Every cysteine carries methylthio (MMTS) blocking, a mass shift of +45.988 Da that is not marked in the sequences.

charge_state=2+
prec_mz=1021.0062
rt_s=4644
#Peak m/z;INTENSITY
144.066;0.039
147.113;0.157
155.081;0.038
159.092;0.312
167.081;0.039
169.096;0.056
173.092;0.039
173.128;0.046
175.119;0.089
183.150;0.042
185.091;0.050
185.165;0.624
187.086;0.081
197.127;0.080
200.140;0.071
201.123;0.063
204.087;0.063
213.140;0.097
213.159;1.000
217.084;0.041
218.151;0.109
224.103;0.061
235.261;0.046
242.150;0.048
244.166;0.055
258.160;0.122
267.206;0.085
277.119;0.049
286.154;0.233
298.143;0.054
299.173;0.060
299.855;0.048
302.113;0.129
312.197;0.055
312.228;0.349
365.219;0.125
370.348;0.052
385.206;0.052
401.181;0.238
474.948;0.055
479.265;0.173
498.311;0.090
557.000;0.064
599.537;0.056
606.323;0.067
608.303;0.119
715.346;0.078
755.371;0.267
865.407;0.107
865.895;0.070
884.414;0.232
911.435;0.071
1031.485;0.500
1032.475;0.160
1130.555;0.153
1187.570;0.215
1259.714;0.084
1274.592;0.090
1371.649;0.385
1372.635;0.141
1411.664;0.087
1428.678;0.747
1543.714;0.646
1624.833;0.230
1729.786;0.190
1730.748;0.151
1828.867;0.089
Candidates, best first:
1. VIVWN[Deamidated]GPSGVFEFENFAK (confidence 0.99)
Molecular formula: C98H137N21O27
Monoisotopic mass: 2039.9993 Da
Mass error: -0.7 ppm
Cleavages seen: 16 of 17
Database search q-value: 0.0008
Organism: Diaphorina citri
Order not shown by the fragments: V1-I2
Labelled peaks: y1 = 147.11, y2 = 218.15, y3 = 365.22, y4 = 479.27, y5 = 608.30, y6 = 755.37, y7 = 884.41, y8 = 1031.49, y9 = 1130.56, y10 = 1187.57, y11 = 1274.59, y12 = 1371.65, y13 = 1428.68, y14 = 1543.71, y15 = 1729.79, y15(2+) = 865.41, y16 = 1828.87, b2 = 213.16, b3 = 312.23, b4 = 498.31, y2-H2O = 200.14, y2-NH3 = 201.12, y13-NH3 = 1411.66, a2 = 185.17, internal-GP = 155.08, internal-PS-H2O = 167.08, internal-PS = 185.09, internal-VW-CO = 258.16, internal-FE = 277.12, internal-VW = 286.15, internal-WN[Deamidated] = 302.11, internal-VWN[Deamidated] = 401.18, W immonium = 159.09

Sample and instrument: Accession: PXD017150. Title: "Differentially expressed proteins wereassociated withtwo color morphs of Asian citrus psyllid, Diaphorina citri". The sample is from Diaphorina citri. The study compares protein profiles of blue and non-blue (gray and yellow) color morphs of the Asian citrus psyllid, which differ in flight capacity and in how efficiently they transmit the Huanglongbing-associated bacterium. It also asks how infection with that bacterium changes the abundance of immunity-related proteins in each morph. Protease: trypsin. Measurements were performed with Q Exactive as the instrument.